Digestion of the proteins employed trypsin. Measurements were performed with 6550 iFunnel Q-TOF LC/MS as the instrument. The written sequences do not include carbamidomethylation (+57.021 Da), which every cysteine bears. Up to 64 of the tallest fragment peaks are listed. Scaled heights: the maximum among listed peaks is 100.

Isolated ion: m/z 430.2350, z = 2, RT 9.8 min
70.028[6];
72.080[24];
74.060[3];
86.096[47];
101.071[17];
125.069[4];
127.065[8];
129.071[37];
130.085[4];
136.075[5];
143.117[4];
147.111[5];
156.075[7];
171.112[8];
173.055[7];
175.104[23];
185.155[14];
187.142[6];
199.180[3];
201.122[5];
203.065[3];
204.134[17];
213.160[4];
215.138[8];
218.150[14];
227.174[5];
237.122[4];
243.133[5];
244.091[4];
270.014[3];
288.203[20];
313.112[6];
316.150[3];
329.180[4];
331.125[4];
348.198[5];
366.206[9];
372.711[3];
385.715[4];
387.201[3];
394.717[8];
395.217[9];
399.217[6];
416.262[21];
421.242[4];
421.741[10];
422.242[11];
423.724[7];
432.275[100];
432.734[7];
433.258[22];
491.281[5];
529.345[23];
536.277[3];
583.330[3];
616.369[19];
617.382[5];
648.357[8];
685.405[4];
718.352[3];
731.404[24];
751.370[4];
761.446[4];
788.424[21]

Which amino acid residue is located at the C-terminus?
Arginine [R].

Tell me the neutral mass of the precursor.
Multiplying (m/z − 1.00728) by 2 gives a neutral mass of 858.455 Da.

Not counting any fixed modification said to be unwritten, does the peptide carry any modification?
Yes. On the peptide: deamidation on N3.

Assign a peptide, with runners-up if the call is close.
AGN(+0.98)SLQLR
Match confidence: very high, 99%
Alternatives: -

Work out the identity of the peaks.
  86.096 immonium L/I
  731.404 y6
  529.345 y4
  416.262 y3
  788.424 y7
  288.203 y2
  101.071 a2
  366.206 y6^2
  394.717 y7^2
  313.112 b4-H2O
  385.715 y7-H2O^2
  329.180 internal-SLQ
  244.091 b3
  331.125 b4
  316.150 internal-N(+0.98)SL